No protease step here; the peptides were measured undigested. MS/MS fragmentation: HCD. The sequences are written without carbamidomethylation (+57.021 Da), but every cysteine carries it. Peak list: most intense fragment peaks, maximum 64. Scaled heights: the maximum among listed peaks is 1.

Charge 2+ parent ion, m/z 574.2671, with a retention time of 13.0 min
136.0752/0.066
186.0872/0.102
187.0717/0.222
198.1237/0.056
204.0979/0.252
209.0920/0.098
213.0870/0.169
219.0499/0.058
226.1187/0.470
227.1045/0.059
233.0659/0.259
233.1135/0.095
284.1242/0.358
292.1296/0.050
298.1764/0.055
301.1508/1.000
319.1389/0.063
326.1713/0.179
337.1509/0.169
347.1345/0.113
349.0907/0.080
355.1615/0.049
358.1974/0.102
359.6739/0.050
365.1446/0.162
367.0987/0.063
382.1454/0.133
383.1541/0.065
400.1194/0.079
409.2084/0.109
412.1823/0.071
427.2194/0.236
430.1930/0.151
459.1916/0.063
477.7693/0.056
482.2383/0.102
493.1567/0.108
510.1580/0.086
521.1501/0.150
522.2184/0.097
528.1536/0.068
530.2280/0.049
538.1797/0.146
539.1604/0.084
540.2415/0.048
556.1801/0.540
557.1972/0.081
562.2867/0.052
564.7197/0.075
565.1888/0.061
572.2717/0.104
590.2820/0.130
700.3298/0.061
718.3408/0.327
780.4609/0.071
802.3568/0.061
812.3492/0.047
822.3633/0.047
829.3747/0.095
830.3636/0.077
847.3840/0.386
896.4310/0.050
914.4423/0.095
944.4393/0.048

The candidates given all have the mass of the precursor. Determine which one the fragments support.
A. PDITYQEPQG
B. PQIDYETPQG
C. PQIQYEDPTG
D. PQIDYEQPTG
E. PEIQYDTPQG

A fits best. Per candidate, the matched b and y ions number 11 for A, 5 for B, 1 for C, 1 for D and 5 for E.

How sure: 99%
Fragment matches: [(204.0979, "y2"), (301.1508, "y3"), (430.1930, "y4"), (822.3633, "y7"), (213.0870, "b2"), (326.1713, "b3"), (427.2194, "b4"), (590.2820, "b5"), (718.3408, "b6"), (847.3840, "b7"), (944.4393, "b8"), (186.0872, "y2-H2O"), (187.0717, "y2-NH3"), (284.1242, "y3-NH3"), (412.1823, "y4-H2O"), (540.2415, "y5-H2O"), (409.2084, "b4-H2O"), (572.2717, "b5-H2O"), (700.3298, "b6-H2O"), (829.3747, "b7-H2O"), (830.3636, "b7-NH3"), (298.1764, "a3"), (562.2867, "a5"), (198.1237, "internal-PQ-CO"), (209.0920, "internal-EP-H2O"), (226.1187, "internal-PQ"), (227.1045, "internal-EP"), (292.1296, "internal-YQ"), (337.1509, "internal-QEP-H2O"), (355.1615, "internal-QEP"), (522.2184, "internal-TYQE"), (136.0752, "imm. Y")]